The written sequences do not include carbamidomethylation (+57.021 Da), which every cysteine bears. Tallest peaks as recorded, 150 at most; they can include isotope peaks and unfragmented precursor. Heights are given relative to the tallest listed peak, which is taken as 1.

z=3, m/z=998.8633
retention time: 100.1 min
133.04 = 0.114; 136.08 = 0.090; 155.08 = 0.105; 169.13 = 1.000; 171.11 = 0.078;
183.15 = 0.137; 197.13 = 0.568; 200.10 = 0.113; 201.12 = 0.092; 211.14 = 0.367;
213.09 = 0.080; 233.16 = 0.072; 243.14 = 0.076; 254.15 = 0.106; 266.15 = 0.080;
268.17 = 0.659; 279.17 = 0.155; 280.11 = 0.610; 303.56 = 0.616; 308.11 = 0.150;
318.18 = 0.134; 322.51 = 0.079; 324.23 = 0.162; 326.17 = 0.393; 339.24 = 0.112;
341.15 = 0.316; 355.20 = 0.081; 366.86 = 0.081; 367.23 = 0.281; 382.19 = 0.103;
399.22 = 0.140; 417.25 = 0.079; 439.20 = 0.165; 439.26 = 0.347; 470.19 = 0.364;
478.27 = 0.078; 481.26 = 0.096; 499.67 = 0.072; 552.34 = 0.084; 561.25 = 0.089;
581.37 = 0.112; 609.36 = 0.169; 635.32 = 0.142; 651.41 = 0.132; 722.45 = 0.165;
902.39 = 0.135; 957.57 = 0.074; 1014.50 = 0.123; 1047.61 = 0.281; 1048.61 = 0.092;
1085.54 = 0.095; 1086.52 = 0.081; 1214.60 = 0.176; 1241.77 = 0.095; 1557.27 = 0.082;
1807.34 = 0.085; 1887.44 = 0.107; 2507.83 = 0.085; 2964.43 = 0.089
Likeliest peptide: LPIIDVAPLDIGAPDQEFGIDIGPVCFL
Posterior probability: 90%
PTMs: only the fixed ones
Formula: C139H216N30O41S
Explained intensity: 18%
Protein: Collagen type I alpha 1 chain (COL1A1, A0A9L0RB71)
Residues: 1428-1455
Observed mass: 2993.568 Da
Residues the ladder does not order: L1-P2, I4-D5, P8-D10, I11-G23, P24-V25, F27-L28
Fragment annotation: 279.17 y2, 439.20 y3, 635.32 y5, 211.14 b2, 324.23 b3, 552.34 b5, 651.41 b6, 722.45 b7, 1047.61 b10, 183.15 a2, 133.04 C(cam) immonium, 1048.61 b10 M+1

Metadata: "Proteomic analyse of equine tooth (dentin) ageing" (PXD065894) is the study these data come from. Sample from Equus caballus. Experimental condition: material: dentin. enzyme=trypsin. Instrument of acquisition: Q Exactive HF.